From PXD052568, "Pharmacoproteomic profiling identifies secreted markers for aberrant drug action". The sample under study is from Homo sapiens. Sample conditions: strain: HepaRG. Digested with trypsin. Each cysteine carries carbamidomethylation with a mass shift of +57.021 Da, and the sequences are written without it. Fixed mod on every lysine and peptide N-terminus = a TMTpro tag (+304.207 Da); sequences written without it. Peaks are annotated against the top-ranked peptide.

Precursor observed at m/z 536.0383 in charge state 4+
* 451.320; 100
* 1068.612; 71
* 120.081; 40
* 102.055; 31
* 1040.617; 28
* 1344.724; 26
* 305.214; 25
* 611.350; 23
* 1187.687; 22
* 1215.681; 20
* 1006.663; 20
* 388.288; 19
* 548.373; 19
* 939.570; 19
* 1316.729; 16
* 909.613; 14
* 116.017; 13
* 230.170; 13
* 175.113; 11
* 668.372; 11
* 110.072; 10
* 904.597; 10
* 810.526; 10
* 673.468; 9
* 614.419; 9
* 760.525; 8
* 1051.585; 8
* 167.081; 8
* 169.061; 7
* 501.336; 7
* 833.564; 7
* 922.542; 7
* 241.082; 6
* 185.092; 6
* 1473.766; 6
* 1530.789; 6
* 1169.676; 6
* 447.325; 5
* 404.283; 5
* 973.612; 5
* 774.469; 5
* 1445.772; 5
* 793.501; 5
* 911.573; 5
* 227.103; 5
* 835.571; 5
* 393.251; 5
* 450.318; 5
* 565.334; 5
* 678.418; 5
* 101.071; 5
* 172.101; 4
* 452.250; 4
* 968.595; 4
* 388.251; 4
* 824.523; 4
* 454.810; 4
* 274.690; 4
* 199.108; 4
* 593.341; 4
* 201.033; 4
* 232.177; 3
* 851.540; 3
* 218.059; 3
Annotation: 451.320 (y1 +K), 611.350 (y2 +C), 668.372 (y3 +G), 404.283 (b1 +V), 673.468 (b3 +LR), 810.526 (b4 +H), 939.570 (b5 +E), 1068.612 (b6 +E), 1215.681 (b7 +F), 1344.724 (b8 +E), 1473.766 (b9 +E), 1530.789 (b10 +G), 593.341 (y2-H2O), 793.501 (b4-NH3), 922.542 (b5-NH3), 1051.585 (b6-NH3), 911.573 (a5), 1040.617 (a6), 1187.687 (a7), 1316.729 (a8), 1445.772 (a9), 218.059 (internal-GC), 102.055 (imm E), 110.072 (imm H), 120.081 (imm F), 305.214 (whole tag)
ID: VLRHEEFEEGCK
Conf.: confident, 99%
Could also be: none in contention
PTMs: only the fixed ones
Formula: C81[13C]14H151N21[15N]4O28S
Calculated monoisotopic mass: 2140.1232 Da
Error: +0.4 ppm
Share of listed intensity explained: 65%
Cleavages seen: 10 of 11
Neutral mass: 2140.124 Da
Residues whose order the peaks leave open: L2-R3